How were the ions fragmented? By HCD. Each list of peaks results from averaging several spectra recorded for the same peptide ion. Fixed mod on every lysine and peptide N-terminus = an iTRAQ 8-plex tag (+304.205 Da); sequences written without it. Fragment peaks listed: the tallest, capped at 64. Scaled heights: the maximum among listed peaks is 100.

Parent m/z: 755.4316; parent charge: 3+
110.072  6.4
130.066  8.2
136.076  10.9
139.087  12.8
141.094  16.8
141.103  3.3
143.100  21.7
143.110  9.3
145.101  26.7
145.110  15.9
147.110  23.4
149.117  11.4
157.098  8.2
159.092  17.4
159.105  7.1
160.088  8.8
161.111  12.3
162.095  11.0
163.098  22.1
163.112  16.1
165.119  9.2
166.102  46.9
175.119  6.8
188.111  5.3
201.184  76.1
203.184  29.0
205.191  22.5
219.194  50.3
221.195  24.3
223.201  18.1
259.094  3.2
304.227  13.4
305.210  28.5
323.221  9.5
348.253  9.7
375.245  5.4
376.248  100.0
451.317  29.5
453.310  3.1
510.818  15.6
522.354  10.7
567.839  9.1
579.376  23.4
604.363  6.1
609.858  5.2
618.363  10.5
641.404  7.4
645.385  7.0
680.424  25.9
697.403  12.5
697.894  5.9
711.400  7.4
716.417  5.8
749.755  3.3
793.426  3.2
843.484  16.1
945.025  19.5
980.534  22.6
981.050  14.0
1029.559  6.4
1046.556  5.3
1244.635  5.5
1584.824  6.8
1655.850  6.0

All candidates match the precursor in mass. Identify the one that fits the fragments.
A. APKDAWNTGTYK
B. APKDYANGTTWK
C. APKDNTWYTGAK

APKDNTWYTGAK, candidate C. Matched b and y ions stand at 6 for A, 6 for B and 13 for C.

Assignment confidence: almost certain
Explained peaks: 136.076 Y immonium, 159.092 W immonium, 305.210 tag ion, 348.253 a1, 376.248 b1, 451.317 y1, 453.310 b3 2+, 510.818 b4 2+, 522.354 y2, 567.839 b5 2+, 579.376 y3, 618.363 b6 2+, 645.385 internal PKD, 680.424 y4, 711.400 b7 2+, 749.755 p-NH3 3+, 843.484 y5, 945.025 y11 2+, 1029.559 y6, 1046.556 internal PKDNTW